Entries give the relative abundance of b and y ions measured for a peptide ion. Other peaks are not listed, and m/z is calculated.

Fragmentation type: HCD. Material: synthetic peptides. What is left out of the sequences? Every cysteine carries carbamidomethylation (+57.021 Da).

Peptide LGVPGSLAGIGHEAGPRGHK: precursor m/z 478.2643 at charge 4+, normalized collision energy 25
(147.113 : 1) y(1),
(171.113 : 6) b(2),
(270.181 : 6) b(3),
(426.228 : 2) y(8)^2,
(494.757 : 1) y(9)^2,
(515.274 : 2) y(16)^3,
(523.268 : 4) y(10)^2,
(547.625 : 100) y(17)^3,
(579.810 : 2) y(11)^2,
(580.648 : 3) y(18)^3,
(608.321 : 9) y(12)^2,
(643.839 : 8) y(13)^2,
(700.381 : 2) y(14)^2,
(743.897 : 4) y(15)^2,
(772.408 : 8) y(16)^2,
(820.934 : 2) y(17)^2

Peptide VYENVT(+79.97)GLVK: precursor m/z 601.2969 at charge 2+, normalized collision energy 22
(147.113 : 10) y(1),
(246.181 : 6) y(2),
(263.139 : 61) b(2),
(392.182 : 15) b(3),
(416.287 : 10) y(4),
(470.231 : 7) y(8)^2,
(506.225 : 5) b(4),
(551.763 : 32) y(9)^2,
(597.301 : 13) y(5),
(605.293 : 6) b(5),
(696.369 : 7) y(6),
(810.412 : 36) y(7),
(939.455 : 100) y(8),
(956.412 : 3) b(8),
(1055.481 : 3) b(9),
(1102.518 : 20) y(9)

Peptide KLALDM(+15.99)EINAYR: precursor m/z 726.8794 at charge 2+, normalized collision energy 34
(175.119 : 100) y(1),
(242.186 : 54) b(2),
(313.223 : 63) b(3),
(338.182 : 29) y(2),
(409.219 : 33) y(3),
(426.307 : 42) b(4),
(456.716 : 8) y(7)^2,
(523.262 : 71) y(4),
(541.334 : 46) b(5),
(570.771 : 8) y(9)^2,
(636.346 : 83) y(5),
(765.389 : 71) y(6),
(817.412 : 12) b(7),
(912.424 : 71) y(7),
(1027.451 : 92) y(8),
(1115.577 : 4) b(10),
(1140.535 : 50) y(9),
(1211.573 : 100) y(10),
(1324.657 : 29) y(11)

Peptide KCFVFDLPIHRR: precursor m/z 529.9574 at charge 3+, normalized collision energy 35
(175.119 : 38) y(1),
(289.133 : 7) b(2),
(339.712 : 11) y(5)^2,
(396.254 : 100) y(6)^2,
(453.767 : 3) y(7)^2,
(468.279 : 3) y(3),
(527.301 : 16) y(8)^2,
(535.270 : 3) b(4),
(576.835 : 16) y(9)^2,
(581.363 : 3) y(4),
(650.370 : 49) y(10)^2,
(678.416 : 5) y(5),
(730.385 : 66) y(11)^2,
(791.500 : 3) y(6),
(797.365 : 7) b(6)